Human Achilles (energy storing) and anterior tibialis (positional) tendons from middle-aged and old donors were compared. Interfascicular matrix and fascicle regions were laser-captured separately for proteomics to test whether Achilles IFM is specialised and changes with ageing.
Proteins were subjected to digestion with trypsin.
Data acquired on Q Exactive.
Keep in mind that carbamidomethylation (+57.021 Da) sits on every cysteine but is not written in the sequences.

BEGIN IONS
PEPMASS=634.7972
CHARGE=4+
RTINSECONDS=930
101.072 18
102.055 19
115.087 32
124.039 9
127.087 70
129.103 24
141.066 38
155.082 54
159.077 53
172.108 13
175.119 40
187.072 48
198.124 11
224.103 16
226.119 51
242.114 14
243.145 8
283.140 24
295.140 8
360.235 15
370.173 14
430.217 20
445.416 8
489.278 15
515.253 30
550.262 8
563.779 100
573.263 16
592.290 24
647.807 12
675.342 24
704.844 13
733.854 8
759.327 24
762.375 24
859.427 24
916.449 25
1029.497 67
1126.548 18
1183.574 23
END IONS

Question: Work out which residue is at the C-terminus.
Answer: Arginine, R.

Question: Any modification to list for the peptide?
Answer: Yes. Modification entry: oxidation on P18.

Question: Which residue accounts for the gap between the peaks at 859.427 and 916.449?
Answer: The separation is 57.022, consistent with glycine (G) at residue mass 57.021.

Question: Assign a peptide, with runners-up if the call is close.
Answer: GESGNKGEPGSAGPQGPP[+15.9949]GPSGEEGKR
Match confidence: good
Could also be: none

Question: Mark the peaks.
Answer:
- y1, 175.119
- y3, 360.235
- y4, 489.278
- y6, 675.342
- y7, 762.375
- y8, 859.427
- y8++, 430.217
- y9, 916.449
- y10, 1029.497
- y10++, 515.253
- y11, 1126.548
- y11++, 563.779
- y12, 1183.574
- y12++, 592.290
- y14++, 704.844
- b2, 187.072
- b6, 573.263
- b8, 759.327
- y3-NH3++, 172.108
- y13-NH3++, 647.807
- a2, 159.077
- int. PG-CO, 127.087
- int. PG, 155.082
- int. PQ-CO, 198.124
- int. PGS-H2O, 224.103
- int. PQ, 226.119
- int. PGS, 242.114
- int. NK, 243.145
- int. GPQ, 283.140
- int. PGSAG, 370.173
- int. PQGPP[+15.9949]G, 550.262
- Q immonium, 101.072
- E immonium, 102.055

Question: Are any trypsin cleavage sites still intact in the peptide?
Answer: The missed-cleavage count is 2, with no cut after K6 and K26.